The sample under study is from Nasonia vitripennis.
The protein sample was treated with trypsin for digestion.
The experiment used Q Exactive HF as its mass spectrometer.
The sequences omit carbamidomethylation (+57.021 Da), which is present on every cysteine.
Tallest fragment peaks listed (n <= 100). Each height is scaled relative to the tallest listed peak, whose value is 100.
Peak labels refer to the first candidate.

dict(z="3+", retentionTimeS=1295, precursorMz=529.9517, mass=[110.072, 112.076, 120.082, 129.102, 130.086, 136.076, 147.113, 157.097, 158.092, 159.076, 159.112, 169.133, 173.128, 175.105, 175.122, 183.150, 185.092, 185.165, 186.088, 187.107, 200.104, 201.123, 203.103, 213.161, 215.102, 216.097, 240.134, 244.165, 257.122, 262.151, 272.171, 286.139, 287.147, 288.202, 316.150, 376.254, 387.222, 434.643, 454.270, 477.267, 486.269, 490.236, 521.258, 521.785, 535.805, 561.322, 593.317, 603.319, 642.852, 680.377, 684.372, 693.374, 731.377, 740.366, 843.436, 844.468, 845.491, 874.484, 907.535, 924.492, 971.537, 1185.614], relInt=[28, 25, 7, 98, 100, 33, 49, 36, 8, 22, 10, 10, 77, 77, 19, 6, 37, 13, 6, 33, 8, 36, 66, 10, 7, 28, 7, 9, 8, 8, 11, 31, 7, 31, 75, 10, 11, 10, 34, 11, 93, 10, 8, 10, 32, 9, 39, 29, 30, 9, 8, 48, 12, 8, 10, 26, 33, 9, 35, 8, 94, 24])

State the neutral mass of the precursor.
Take the m/z, subtract 1.00728, multiply what remains by 3, and you get 1586.833 Da.

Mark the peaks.
147.113 (y1 +K), 376.254 (y3 +TK), 387.222 (y6^2+ +M(ox)HI), 874.484 (y7 +T), 971.537 (y8 +P), 486.269 (y8^2+), 535.805 (y9^2+ +V), 1185.614 (y10 +D), 593.317 (y10^2+), 642.852 (y11^2+ +V), 693.374 (y12^2+ +T), 203.103 (b2 +TT), 129.102 (y1-H2O), 130.086 (y1-NH3), 907.535 (y8-CH4SO), 454.270 (y8-CH4SO^2+), 477.267 (y8-H2O^2+), 561.322 (y10-CH4SO^2+), 684.372 (y12-H2O^2+), 185.092 (b2-H2O), 286.139 (b3-H2O), 175.105 (a2), 173.128 (int. TV-CO), 187.107 (int. VD-CO), 201.123 (int. TV), 215.102 (int. VD), 316.150 (int. TVD), 110.072 (H immonium)

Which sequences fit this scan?
TTTVDVPTM(ox)HITKK
Probability correct: 0.99

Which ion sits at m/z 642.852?
The peak at m/z 642.852 is the ion y11^2+, which here means the last 11 residues (VDVPTMHITKK), charge 2+.

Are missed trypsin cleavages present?
It contains 1, located after K13.

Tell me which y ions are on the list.
y1, y3, y6, y7, y8, y9, y10, y11 and y12.